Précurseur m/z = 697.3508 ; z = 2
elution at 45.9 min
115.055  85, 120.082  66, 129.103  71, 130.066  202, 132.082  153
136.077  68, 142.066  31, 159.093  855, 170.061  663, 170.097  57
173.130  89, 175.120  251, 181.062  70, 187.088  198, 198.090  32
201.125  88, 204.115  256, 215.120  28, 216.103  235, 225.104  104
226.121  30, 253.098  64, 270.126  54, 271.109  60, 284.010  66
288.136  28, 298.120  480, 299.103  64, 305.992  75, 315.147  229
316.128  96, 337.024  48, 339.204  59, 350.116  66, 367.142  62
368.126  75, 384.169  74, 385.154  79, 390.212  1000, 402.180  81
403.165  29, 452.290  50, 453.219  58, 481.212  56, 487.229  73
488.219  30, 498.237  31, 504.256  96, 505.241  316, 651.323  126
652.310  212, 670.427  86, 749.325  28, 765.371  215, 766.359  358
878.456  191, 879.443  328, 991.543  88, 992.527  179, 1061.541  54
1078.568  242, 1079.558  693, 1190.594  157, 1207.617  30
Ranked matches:
- WQSLLNFN(+0.98)SQR (90%)
- WQSLLN(+0.98)FNSQR (5%)
The fragments leave the site open.
Modifications: deamidation on N8; Calculated monoisotopic mass: 1392.6786 Da; Error: +6.0 ppm; Explained intensity: 57%; Bonds covered: 9 of 10; Organism: Homo sapiens; Observed mass: 1392.687 Da
Marked peaks (top candidate): 120.082 is imm(F); 159.093 is imm(W); 173.130 is int. SL-CO; 175.120 is y(1); 201.125 is int. SL; 298.120 is b(2)-NH3; 315.147 is b(2); 384.169 is b(3)-H2O; 385.154 is b(3)-NH3; 390.212 is y(3); 402.180 is b(3); 487.229 is y(4)-H2O; 488.219 is y(4)-NH3; 498.237 is b(4)-NH3; 505.241 is y(4); 652.310 is y(5); 749.325 is y(6)-NH3; 766.359 is y(6); 879.443 is y(7); 992.527 is y(8); 1061.541 is y(9)-H2O; 1079.558 is y(9); 1190.594 is y(10)-NH3; 1207.617 is y(10)

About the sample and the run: The sample was prepared from Homo sapiens. For digestion, trypsin was used. Fragmentation was done with HCD.